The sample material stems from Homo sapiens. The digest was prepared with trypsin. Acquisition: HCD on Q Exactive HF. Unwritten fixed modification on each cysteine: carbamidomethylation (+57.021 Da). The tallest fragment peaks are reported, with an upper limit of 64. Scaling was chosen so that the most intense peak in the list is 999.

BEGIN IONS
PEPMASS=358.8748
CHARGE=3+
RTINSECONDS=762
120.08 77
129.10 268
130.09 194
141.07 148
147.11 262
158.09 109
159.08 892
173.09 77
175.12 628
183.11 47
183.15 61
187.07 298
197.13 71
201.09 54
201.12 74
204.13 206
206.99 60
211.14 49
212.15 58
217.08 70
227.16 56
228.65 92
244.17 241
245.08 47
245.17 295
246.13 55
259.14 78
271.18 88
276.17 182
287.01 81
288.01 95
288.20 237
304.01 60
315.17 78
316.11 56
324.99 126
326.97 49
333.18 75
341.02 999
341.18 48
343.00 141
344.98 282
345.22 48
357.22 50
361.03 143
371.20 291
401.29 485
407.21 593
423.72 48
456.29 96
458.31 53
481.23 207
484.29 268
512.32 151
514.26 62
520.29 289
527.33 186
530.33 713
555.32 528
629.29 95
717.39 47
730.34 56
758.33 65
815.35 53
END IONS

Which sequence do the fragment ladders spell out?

With m/z 358.8748 and charge 3+, the precursor has a neutral mass of 1073.603 Da.

y series | from C-terminus | start H2O + H+ (19.018):
y1 175.12: +156.10 = R
y2 276.17: +101.05 = T
y3 407.21: +131.04 = M
y4 520.29: +113.08 = L/I
Gap between the last y ion and the whole peptide (MH+): 554.32 = a stretch of undetermined residues

b ions read from the N-terminal end; the starting point is a proton (1.007):
b(n) 371.20: +370.19 = a stretch of undetermined residues
b(n) 484.29: +113.09 = L/I
b(n) 555.32: +71.03 = A

Result: (370.19 Da)LALMTR, incomplete where a mass is shown. L is written for L/I.

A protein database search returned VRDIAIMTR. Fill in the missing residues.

- VRD: calculated 370.196, observed 370.19
Whole peptide: calculated 1073.602 Da, measured 1073.603.

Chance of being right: 99%
Peak annotations:
b2-NH3²⁺	120.08
y1-NH3	158.09
y1	175.12
y2-NH3	259.14
y2	276.17
b3	371.20
y3	407.21
a4	456.29
b4	484.29
y4	520.29
a5	527.33
b5	555.32